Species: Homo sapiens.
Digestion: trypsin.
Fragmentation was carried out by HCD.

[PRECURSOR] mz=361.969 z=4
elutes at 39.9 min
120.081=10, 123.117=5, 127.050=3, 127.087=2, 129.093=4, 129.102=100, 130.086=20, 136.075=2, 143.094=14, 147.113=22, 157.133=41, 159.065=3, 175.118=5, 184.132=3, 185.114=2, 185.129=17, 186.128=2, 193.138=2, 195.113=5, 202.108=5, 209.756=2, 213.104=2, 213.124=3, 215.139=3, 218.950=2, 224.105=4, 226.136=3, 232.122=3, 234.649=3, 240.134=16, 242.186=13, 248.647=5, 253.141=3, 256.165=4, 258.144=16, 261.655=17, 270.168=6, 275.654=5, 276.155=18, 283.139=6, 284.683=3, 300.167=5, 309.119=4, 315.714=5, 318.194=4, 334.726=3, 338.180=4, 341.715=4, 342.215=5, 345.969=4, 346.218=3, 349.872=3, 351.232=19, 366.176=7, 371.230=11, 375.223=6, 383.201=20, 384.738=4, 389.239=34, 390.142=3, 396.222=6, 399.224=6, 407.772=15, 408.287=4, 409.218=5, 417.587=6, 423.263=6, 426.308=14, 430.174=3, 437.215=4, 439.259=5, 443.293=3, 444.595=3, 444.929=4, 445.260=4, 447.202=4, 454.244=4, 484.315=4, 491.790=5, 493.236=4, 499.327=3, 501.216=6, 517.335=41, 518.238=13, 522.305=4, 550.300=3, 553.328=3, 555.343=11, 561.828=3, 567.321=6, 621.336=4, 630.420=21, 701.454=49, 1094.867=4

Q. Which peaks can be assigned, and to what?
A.
129.102 → y1-18
701.454 → y6
517.335 → y4
389.239 → y3
147.113 → y1
630.420 → y5
130.086 → y1-17
351.232 → y6(2+)
276.155 → y2
258.144 → y2-18
407.772 → y7(2+)
426.308 → internal LAIK
242.186 → b2
371.230 → y3-18
567.321 → b6-64
399.224 → b8-18(2+)
396.222 → b4-17
315.714 → y5(2+)
300.167 → internal KGN
447.202 → internal KGNM[+15.9949]
445.260 → y12(3+) M+2
345.969 → parent-64(4+)
256.165 → internal ALA
444.929 → y12(3+) M+1
484.315 → internal IKLE
390.142 → internal GNM[+15.9949]A
499.327 → y4-18
346.218 → parent-64(4+) M+1
443.293 → y8(2+)
444.595 → y12(3+)

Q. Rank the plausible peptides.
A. IKGNM[+15.9949]ALAIKLEK
Conf.: 99%

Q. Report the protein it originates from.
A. Hydroxysteroid dehydrogenase-like protein 2 (HSDL2, Q6YN16), residues 397 to 409.

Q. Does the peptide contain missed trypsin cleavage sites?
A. The peptide has 2, after K2 and K10.

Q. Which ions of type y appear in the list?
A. y1, y2, y3, y4, y5, y6, y7, y8 and y12.

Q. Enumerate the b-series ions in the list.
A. b2.